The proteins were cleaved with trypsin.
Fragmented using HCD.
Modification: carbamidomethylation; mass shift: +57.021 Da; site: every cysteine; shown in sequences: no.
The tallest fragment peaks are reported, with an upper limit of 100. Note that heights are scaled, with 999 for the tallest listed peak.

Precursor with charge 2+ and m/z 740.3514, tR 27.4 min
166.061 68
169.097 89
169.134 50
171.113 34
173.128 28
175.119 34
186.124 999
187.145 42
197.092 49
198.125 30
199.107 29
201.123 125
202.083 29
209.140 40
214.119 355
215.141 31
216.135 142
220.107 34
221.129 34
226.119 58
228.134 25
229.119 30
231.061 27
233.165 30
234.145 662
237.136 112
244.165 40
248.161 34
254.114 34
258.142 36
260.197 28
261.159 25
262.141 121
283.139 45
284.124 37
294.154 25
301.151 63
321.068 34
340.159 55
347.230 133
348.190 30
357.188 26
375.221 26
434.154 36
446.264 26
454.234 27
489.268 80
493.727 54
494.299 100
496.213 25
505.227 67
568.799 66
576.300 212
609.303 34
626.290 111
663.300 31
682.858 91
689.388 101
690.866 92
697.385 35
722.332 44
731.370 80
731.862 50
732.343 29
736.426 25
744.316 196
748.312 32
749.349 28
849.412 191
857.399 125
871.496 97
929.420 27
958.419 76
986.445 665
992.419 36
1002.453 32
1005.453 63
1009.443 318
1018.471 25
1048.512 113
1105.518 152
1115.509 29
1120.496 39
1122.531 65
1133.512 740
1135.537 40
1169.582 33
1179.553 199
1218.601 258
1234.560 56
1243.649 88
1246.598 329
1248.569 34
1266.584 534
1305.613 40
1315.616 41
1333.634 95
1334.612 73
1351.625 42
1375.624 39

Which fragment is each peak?
262.14  y2
375.22  y3
489.27  y4
576.30  y5
689.39  y6
849.41  y7
1009.44  y8
505.23  y8++
1122.53  y9
1179.55  y10
1266.58  y11
214.12  b2
301.15  b3
992.42  y8-NH3
1248.57  y11-H2O
197.09  b2-NH3
283.14  b3-H2O
284.12  b3-NH3
340.16  b4-H2O
454.23  b5-NH3
186.12  a2
434.15  internal-LCC

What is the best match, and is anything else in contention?
NVSGLCCLSNIDK, 0.99
Probably co-isolated: DIDREDIEFISK [z=2] - b2 229.12, y2 234.15, y3 347.23, y4 494.30, y6 736.43, b6 744.32, b7 857.40, b8 986.45, b9 1133.51, b10 1246.60, b11 1333.63